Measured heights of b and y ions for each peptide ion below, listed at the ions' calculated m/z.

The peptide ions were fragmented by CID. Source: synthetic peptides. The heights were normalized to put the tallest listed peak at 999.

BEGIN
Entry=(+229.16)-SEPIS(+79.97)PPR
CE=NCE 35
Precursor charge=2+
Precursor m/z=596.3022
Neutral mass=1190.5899
175.119 = 40 [y(1)]
272.172 = 20 [y(2)]
317.202 = 30 [b(1)]
369.224 = 999 [y(3)]
438.205 = 20 [y(7)++]
446.245 = 220 [b(2)]
536.223 = 20 [y(4)]
543.298 = 20 [b(3)]
649.307 = 40 [y(5)]
656.382 = 40 [b(4)]
746.360 = 80 [y(6)]
823.380 = 20 [b(5)]
875.402 = 30 [y(7)]
1017.486 = 40 [b(7)]
END

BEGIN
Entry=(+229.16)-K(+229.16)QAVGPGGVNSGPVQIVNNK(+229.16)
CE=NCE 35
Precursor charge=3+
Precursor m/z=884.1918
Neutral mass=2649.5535
302.684 = 10 [y(3)++]
358.247 = 40 [b(2)++]
376.276 = 170 [y(1)]
393.766 = 100 [b(3)++]
443.300 = 170 [b(4)++]
471.810 = 100 [b(5)++]
472.790 = 70 [y(6)++]
490.319 = 220 [y(2)]
520.337 = 40 [b(6)++]
522.324 = 10 [y(7)++]
548.848 = 90 [b(7)++]
570.851 = 80 [y(8)++]
577.358 = 360 [b(8)++]
587.428 = 160 [b(1)]
599.361 = 100 [y(9)++]
604.362 = 699 [y(3)]
626.893 = 460 [b(9)++]
642.877 = 30 [y(10)++]
683.914 = 430 [b(10)++]
699.899 = 90 [y(11)++]
703.430 = 999 [y(4)]
715.487 = 110 [b(2)]
727.430 = 380 [b(11)++]
749.433 = 30 [y(12)++]
755.941 = 579 [b(12)++]
777.944 = 50 [y(13)++]
786.524 = 360 [b(3)]
804.467 = 160 [b(13)++]
806.454 = 40 [y(14)++]
816.514 = 619 [y(5)]
854.001 = 889 [b(14)++]
854.981 = 300 [y(15)++]
885.592 = 110 [b(4)]
918.031 = 669 [b(15)++]
933.026 = 30 [y(17)++]
942.614 = 270 [b(5)]
944.573 = 509 [y(6)]
968.544 = 20 [y(18)++]
974.573 = 460 [b(16)++]
1024.107 = 310 [b(17)++]
1032.574 = 30 [y(19)++]
1039.666 = 10 [b(6)]
1043.641 = 60 [y(7)]
1081.128 = 200 [b(18)++]
1096.688 = 70 [b(7)]
1138.150 = 140 [b(19)++]
1140.694 = 370 [y(8)]
1153.709 = 80 [b(8)]
1197.715 = 350 [y(9)]
1252.778 = 240 [b(9)]
1284.747 = 180 [y(10)]
1366.821 = 130 [b(10)]
1398.790 = 210 [y(11)]
1453.853 = 120 [b(11)]
1497.859 = 20 [y(12)]
1510.874 = 160 [b(12)]
1554.880 = 30 [y(13)]
1611.902 = 60 [y(14)]
1706.995 = 40 [b(14)]
1708.954 = 20 [y(15)]
1765.976 = 60 [y(16)]
END

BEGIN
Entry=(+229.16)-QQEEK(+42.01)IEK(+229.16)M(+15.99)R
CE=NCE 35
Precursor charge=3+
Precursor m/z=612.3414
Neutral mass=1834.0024
175.119 = 30 [y(1)]
322.154 = 20 [y(2)]
340.210 = 230 [y(3)++]
358.229 = 120 [b(1)]
404.731 = 90 [y(4)++]
457.743 = 90 [b(5)++]
461.273 = 40 [y(5)++]
486.287 = 110 [b(2)]
514.285 = 559 [b(6)++]
546.326 = 579 [y(6)++]
578.806 = 679 [b(7)++]
615.330 = 80 [b(3)]
675.368 = 80 [y(8)++]
679.412 = 40 [y(3)]
739.398 = 160 [y(9)++]
744.373 = 559 [b(4)]
757.435 = 380 [b(8)++]
808.455 = 999 [y(4)]
830.953 = 430 [b(9)++]
914.478 = 160 [b(5)]
921.539 = 40 [y(5)]
1027.562 = 50 [b(6)]
1156.605 = 110 [b(7)]
END

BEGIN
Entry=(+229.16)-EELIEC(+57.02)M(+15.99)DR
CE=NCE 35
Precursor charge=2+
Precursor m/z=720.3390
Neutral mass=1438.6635
488.255 = 333 [b(2)]
597.212 = 333 [y(4)]
601.339 = 666 [b(3)]
843.466 = 999 [b(5)]
1265.559 = 333 [b(8)]
END

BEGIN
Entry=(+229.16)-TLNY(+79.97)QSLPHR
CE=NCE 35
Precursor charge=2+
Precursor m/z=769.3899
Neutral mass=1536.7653
312.178 = 30 [y(2)]
331.218 = 100 [b(1)]
409.231 = 809 [y(3)]
444.302 = 110 [b(2)]
522.315 = 140 [y(4)]
558.345 = 70 [b(3)]
604.285 = 20 [y(9)++]
609.347 = 90 [y(5)]
682.334 = 80 [b(9)++]
737.405 = 999 [y(6)]
801.375 = 50 [b(4)]
929.433 = 70 [b(5)]
980.435 = 50 [y(7)]
1016.465 = 80 [b(6)]
1094.478 = 190 [y(8)]
1129.549 = 380 [b(7)]
1207.562 = 110 [y(9)]
1363.661 = 190 [b(9)]
END

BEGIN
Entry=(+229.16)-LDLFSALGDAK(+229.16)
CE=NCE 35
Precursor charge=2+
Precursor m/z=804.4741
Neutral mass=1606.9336
343.254 = 100 [b(1)]
376.276 = 110 [y(1)]
447.313 = 999 [y(2)]
458.281 = 619 [b(2)]
562.340 = 60 [y(3)]
571.365 = 230 [b(3)]
619.361 = 310 [y(4)]
718.434 = 290 [b(4)]
732.445 = 250 [y(5)]
876.503 = 220 [b(6)]
890.514 = 290 [y(7)]
989.587 = 290 [b(7)]
1037.583 = 220 [y(8)]
1046.608 = 70 [b(8)]
1150.667 = 350 [y(9)]
1161.635 = 859 [b(9)]
1232.672 = 60 [b(10)]
1265.694 = 150 [y(10)]
END

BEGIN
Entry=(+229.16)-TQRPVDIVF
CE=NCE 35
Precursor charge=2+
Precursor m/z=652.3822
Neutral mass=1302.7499
265.155 = 10 [y(2)]
406.253 = 30 [b(5)++]
459.276 = 20 [b(2)]
463.766 = 999 [b(6)++]
487.277 = 30 [y(8)++]
520.309 = 340 [b(7)++]
569.843 = 859 [b(8)++]
615.378 = 40 [b(3)]
811.499 = 10 [b(5)]
845.488 = 10 [y(7)]
926.526 = 40 [b(6)]
973.547 = 20 [y(8)]
1039.610 = 60 [b(7)]
1138.678 = 20 [b(8)]
END

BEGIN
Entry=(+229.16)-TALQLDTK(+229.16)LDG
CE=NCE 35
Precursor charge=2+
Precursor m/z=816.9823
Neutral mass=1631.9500
331.218 = 40 [b(1)]
402.255 = 70 [b(2)]
515.339 = 80 [b(3)]
643.398 = 120 [b(4)]
651.877 = 40 [y(10)++]
661.408 = 20 [y(4)]
665.411 = 180 [b(8)++]
721.953 = 90 [b(9)++]
756.482 = 60 [b(5)]
762.456 = 260 [y(5)]
779.466 = 999 [b(10)++]
871.509 = 280 [b(6)]
877.483 = 70 [y(6)]
972.556 = 20 [b(7)]
990.567 = 90 [y(7)]
1118.625 = 60 [y(8)]
1231.710 = 40 [y(9)]
1302.747 = 50 [y(10)]
END

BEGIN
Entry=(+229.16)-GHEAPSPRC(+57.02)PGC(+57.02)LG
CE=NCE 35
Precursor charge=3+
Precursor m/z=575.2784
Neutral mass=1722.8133
189.123 = 20 [y(2)]
277.150 = 40 [b(3)++]
312.669 = 150 [b(4)++]
404.711 = 50 [b(6)++]
424.251 = 30 [b(2)]
458.710 = 30 [y(8)++]
502.226 = 10 [y(9)++]
503.228 = 190 [y(5)]
531.288 = 30 [b(8)++]
550.752 = 999 [y(10)++]
553.293 = 90 [b(3)]
586.271 = 10 [y(11)++]
611.303 = 50 [b(9)++]
624.330 = 290 [b(4)]
650.792 = 10 [y(12)++]
688.341 = 70 [b(11)++]
721.383 = 10 [b(5)]
768.356 = 559 [b(12)++]
808.415 = 10 [b(6)]
916.413 = 40 [y(8)]
1100.498 = 50 [y(10)]
END

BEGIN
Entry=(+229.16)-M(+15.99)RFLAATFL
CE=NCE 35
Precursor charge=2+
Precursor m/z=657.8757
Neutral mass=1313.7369
279.170 = 130 [y(2)]
377.206 = 20 [b(1)]
380.218 = 20 [y(3)]
397.233 = 30 [b(4)++]
432.752 = 70 [b(5)++]
451.255 = 20 [y(4)]
468.270 = 80 [b(6)++]
469.777 = 60 [y(8)++]
518.794 = 480 [b(7)++]
522.292 = 20 [y(5)]
533.307 = 110 [b(2)]
592.328 = 999 [b(8)++]
635.376 = 190 [y(6)]
793.459 = 40 [b(4)]
864.496 = 50 [b(5)]
935.533 = 110 [b(6)]
938.546 = 40 [y(8)]
1036.581 = 150 [b(7)]
1183.650 = 20 [b(8)]
END